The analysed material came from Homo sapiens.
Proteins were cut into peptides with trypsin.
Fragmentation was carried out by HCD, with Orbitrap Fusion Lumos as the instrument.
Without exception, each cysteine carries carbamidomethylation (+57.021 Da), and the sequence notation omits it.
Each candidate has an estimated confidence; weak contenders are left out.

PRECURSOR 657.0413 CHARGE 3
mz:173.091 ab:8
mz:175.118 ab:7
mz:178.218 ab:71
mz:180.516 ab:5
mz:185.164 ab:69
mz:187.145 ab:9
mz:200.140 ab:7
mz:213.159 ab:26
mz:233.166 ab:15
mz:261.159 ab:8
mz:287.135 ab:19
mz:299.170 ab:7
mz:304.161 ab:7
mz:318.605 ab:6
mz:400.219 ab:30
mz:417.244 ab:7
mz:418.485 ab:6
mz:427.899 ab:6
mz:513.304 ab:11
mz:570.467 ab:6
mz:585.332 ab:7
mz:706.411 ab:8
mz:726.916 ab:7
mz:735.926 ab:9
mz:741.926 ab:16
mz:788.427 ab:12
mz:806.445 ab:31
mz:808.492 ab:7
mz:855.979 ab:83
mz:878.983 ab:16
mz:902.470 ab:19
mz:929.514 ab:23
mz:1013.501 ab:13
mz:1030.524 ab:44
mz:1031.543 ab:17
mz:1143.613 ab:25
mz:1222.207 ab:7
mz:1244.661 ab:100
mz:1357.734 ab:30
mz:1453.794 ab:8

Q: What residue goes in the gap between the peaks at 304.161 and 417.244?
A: Observed difference: 113.083. Matching residue: leucine or isoleucine (L/I). Residue mass: 113.084.

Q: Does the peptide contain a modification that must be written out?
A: Yes, namely a diglycine remnant of ubiquitin on K12.

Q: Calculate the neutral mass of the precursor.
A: With 1.00728 as the proton mass, (m/z − 1.00728) × 3 = 1968.102 Da.

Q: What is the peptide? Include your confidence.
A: LVTANLITIQNK(+114.04)ELER, almost certain

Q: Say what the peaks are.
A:
mz,ion
1244.66,y9
185.16,a2
1030.52,y7
1357.73,y10
400.22,y3-NH3
213.16,b2
1143.61,y8
902.47,y6
287.14,y2-NH3
878.98,y14++
1013.50,y7-NH3
788.43,y5
735.93,y11++
1453.79,y11-NH3
173.09,internal-TA
175.12,y1
808.49,b8-H2O
726.92,y11-H2O++
304.16,y2
417.24,y3
299.17,internal-ANL

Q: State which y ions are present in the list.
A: y1, y2, y3, y5, y6, y7, y8, y9, y10, y11 and y14.

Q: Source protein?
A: Arsenite methyltransferase (AS3MT, Q9HBK9), residues 230 to 245.